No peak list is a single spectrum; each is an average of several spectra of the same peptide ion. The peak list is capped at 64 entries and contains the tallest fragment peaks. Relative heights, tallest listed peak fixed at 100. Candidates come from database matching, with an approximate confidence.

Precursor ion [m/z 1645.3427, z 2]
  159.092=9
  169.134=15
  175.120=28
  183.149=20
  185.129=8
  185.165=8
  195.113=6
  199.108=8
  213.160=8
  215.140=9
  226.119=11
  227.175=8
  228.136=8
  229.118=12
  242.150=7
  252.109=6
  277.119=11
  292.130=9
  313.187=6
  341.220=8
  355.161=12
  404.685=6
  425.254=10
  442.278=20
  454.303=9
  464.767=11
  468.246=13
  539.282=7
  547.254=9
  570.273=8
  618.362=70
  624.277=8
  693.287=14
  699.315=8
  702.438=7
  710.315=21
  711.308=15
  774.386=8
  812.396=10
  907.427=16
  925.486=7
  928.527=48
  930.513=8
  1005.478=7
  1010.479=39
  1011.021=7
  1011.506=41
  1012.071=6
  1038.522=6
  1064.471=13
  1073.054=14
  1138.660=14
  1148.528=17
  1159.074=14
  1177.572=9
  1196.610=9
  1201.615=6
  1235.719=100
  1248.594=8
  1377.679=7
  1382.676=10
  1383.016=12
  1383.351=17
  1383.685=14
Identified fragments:
175.12	y1+ +R
442.28	y4+ +PGL
702.44	y6+ +FL
928.53	y8+ +PE
1138.66	y10+ +PL
1235.72	y11+ +P
226.12	b2+ +PQ
355.16	b3+ +E
468.25	b4+ +I
539.28	b5+ +A
425.25	y4-NH3+
624.28	b6-H2O+
228.14	int. VAG
Leading candidate: PQEIACIIVEPVAGNM(ox)NC(cam)VPPLPEFLPGLR
Estimated confidence: highly likely, 85%
Could also be: other [less likely, 15%]
Source protein: Glutamate-1-semialdehyde 2,1-aminomutase (hemL, P23893) | Taxon: Escherichia coli | Residues the ladder does not order: P1-Q2, C6-V19, P21-L22, P23-E24, F25-L26, P27-L29

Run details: Origin (species): Escherichia coli. Fragmentation: HCD.